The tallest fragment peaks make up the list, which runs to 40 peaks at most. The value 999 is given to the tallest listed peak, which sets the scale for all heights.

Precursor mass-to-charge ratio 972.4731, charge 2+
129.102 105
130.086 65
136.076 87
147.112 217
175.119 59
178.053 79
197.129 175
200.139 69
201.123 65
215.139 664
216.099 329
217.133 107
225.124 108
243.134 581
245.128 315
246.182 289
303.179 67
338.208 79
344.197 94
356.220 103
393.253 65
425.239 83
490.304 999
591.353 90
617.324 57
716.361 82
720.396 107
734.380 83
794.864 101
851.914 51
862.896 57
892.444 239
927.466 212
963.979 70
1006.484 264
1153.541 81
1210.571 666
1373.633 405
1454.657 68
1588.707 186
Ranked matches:
#1 ELLSQYGFNGDETPFVK 99%
Mods: none; Error: +0.2 ppm; Explained intensity: 89%; Cleavages seen: 13 of 16; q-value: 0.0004
Peaks accounted for: y1 +K 147.112, y2 +V 246.182, y3 +F 393.253, y4 +P 490.304, y5 +T 591.353, y6 +E 720.396, y8 +GD 892.444, y9 +N 1006.484, y10 +F 1153.541, y11 +G 1210.571, y12 +Y 1373.633, y14 +SQ 1588.707, y14++ 794.864, b2 +EL 243.134, b3 +L 356.220, b6 +SQY 734.380, b13 1454.657, y1-H2O 129.102, y1-NH3 130.086, b2-H2O 225.124, b3-H2O 338.208, b4-H2O 425.239, b6-H2O 716.361, a2 215.139, precursor-NH3++ 963.979, int(LS) 201.123, int(SQ) 216.099, int(PF-CO) 217.133, int(PF) 245.128, int(PFV) 344.197, Imm-Y 136.076

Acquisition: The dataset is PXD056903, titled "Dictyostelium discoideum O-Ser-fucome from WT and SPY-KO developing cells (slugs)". Species sampled: Dictyostelium discoideum. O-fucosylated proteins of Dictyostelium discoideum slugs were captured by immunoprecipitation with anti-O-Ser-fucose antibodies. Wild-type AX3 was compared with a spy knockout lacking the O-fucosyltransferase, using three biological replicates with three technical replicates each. Experimental condition: strain: AX3; genotype: wild type; treatment: immunoprecipitation with anti-O-Ser-fucose antibody; extract: anti-FOS immunoprecipitate. Digestion enzyme: trypsin. Acquired on Q Exactive Plus with HCD.